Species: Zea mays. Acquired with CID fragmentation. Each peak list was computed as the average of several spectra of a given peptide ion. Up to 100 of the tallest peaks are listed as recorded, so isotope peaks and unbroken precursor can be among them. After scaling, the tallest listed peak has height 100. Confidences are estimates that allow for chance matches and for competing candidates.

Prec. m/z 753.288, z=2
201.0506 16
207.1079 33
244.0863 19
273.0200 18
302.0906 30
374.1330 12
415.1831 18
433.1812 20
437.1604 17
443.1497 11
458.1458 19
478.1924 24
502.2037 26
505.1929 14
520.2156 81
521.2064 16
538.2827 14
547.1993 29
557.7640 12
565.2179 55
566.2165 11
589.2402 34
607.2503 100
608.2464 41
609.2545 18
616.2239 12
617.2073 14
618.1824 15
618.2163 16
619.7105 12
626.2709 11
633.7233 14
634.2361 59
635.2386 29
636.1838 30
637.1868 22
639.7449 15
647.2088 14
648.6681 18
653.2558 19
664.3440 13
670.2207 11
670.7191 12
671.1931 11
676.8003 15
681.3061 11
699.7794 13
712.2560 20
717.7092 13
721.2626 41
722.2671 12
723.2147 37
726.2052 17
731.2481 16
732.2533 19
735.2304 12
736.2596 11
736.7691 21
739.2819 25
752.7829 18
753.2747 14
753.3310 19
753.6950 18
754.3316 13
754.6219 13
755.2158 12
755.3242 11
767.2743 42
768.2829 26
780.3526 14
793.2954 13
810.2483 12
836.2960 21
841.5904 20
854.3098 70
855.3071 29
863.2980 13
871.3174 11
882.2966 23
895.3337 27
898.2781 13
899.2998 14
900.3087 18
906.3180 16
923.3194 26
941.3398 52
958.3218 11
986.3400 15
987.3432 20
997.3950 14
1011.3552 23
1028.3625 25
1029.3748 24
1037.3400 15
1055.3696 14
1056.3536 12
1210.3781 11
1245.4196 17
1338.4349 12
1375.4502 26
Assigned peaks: 433.18 = y4, 520.22 = y5, 607.25 = y6, 767.27 = y7, 854.31 = y8, 941.34 = y9, 1028.36 = y10, 478.19 = b4, 565.22 = b5, 739.28 = b7, 899.30 = b8, 986.34 = b9, 1245.42 = b12, 415.18 = y4-H2O, 502.20 = y5-H2O, 589.24 = y6-H2O, 836.30 = y8-H2O, 923.32 = y9-H2O, 1011.36 = y10-NH3, 547.20 = b5-H2O, 634.24 = b6-H2O, 721.26 = b7-H2O, 882.30 = b8-NH3, 1055.37 = b10-H2O, 1056.35 = b10-NH3, 207.11 = a2, 871.32 = a8, 753.27 = p^2, 244.09 = internal DQ, 302.09 = internal N(deam)GE, 566.22 = b5+i, 608.25 = y6+i, 609.25 = y6+2i, 635.24 = b6-H2O+i, 722.27 = b7-H2O+i, 768.28 = y7+i, 855.31 = y8+i, 1029.37 = y10+i
Peptide matches:
* SFDQSSSC(cam)SSN(deam)GEI - confident, 99%
Mods: carbamidomethylation on C8 and deamidation on N11
Chemical formula: C58H88N16O29S
Theoretical neutral mass: 1504.5624 Da
Residues the ladder does not order: S1-Q4, N11-G12, E13-I14